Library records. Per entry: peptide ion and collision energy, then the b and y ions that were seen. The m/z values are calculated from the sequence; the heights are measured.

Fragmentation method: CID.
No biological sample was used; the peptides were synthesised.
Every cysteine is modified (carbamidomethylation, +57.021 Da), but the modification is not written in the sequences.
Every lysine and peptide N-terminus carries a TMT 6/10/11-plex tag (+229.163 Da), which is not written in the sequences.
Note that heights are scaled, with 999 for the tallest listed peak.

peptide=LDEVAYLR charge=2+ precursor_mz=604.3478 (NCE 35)
175.119	90	y1
288.203	50	y2
343.254	190	b1
375.711	20	y6++
433.224	10	y7++
451.266	80	y3
458.281	869	b2
522.303	130	y4
587.324	470	b3
621.372	500	y5
686.392	400	b4
750.414	999	y6
757.429	979	b5
865.441	450	y7
920.493	939	b6
1033.577	410	b7

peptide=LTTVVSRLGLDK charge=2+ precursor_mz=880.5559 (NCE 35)
343.254	110	b1
376.276	649	y1
444.302	50	b2
491.303	50	y2
493.813	20	b7++
509.316	10	y7++
545.350	90	b3
550.355	10	b8++
558.851	20	y8++
578.866	30	b9++
604.387	20	y3
608.385	10	y9++
635.408	80	b10++
644.418	170	b4
658.909	10	y10++
661.408	80	y4
692.922	769	b11++
709.432	90	y11++
743.486	190	b5
774.492	170	y5
830.518	260	b6
930.593	50	y6
986.620	110	b7
1017.625	100	y7
1099.704	100	b8
1116.694	120	y8
1156.725	40	b9
1215.762	50	y9
1269.809	60	b10
1316.810	70	y10
1384.836	999	b11
1417.858	160	y11

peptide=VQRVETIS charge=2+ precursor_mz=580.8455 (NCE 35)
329.239	20	b1
356.737	10	b4++
421.258	120	b5++
449.224	20	y4
457.297	50	b2
471.782	180	b6++
528.324	230	b7++
548.293	999	y5
832.452	30	y7
841.509	10	b5
942.557	20	b6

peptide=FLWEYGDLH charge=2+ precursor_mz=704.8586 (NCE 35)
269.161	210	y2
377.239	90	b1
384.188	30	y3
441.209	50	y4
460.201	100	y7++
490.323	120	b2
516.743	40	y8++
604.273	240	y5
676.402	440	b3
733.315	30	y6
805.445	410	b4
919.394	50	y7
968.508	150	b5
1025.529	60	b6
1032.479	50	y8
1140.556	999	b7
1253.640	909	b8

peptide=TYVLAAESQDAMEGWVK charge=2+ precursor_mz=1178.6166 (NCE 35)
331.218	30	b1
376.276	280	y1
475.344	260	y2
494.281	320	b2
593.350	649	b3
646.829	10	y9++
661.423	120	y3
706.434	799	b4
718.445	559	y4
777.471	799	b5
790.385	10	y12++
847.488	290	y5
848.508	679	b6
977.551	789	b7
978.528	440	y6
1013.511	20	y16++
1049.565	999	y7
1064.583	220	b8
1164.592	200	y8
1192.641	110	b9
1292.651	150	y9
1307.668	689	b10
1378.705	300	b11
1379.683	699	y10
1508.725	400	y11
1509.746	340	b12
1579.762	549	y12
1638.788	280	b13
1650.799	450	y13
1695.810	80	b14
1763.884	280	y14
1862.952	80	y15
1881.889	130	b15
1980.957	210	b16

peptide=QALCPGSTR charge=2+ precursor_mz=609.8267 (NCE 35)
175.119	50	y1
259.140	50	y5++
276.167	20	y2
339.155	20	y6++
358.229	480	b1
363.199	30	y3
395.697	10	y7++
420.220	30	y4
429.266	350	b2
431.216	20	y8++
517.273	430	y5
542.350	440	b3
677.304	240	y6
702.381	999	b4
790.388	380	y7
799.433	30	b5
856.455	160	b6
861.425	809	y8
943.487	190	b7
1044.535	160	b8

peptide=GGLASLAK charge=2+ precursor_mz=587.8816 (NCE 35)
287.192	120	b1
324.218	10	y4++
344.213	260	b2
359.737	80	y5++
376.276	999	y1
416.279	150	y6++
447.313	679	y2
457.297	599	b3
528.334	579	b4
560.397	400	y3
615.366	370	b5
647.429	719	y4
718.466	699	y5
728.450	420	b6
799.488	440	b7
831.550	130	y6
888.572	100	y7